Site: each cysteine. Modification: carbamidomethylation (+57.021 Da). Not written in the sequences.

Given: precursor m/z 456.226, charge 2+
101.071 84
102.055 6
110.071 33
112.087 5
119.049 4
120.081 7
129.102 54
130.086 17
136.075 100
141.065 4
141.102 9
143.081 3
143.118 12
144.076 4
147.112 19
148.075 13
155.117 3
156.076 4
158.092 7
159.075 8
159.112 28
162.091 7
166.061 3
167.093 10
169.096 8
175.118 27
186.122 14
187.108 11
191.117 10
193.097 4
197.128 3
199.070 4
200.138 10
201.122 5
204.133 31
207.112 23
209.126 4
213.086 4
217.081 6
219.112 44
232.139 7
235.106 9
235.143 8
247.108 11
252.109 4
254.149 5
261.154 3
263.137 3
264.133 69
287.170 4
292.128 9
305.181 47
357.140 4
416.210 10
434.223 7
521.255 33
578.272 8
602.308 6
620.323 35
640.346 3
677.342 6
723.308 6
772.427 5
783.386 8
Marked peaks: none made
Peptide matches: unassigned
Neutral mass: 910.437 Da

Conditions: Proteins were proteolysed with trypsin. Fragment spectra were generated by HCD and measured on Q Exactive HF.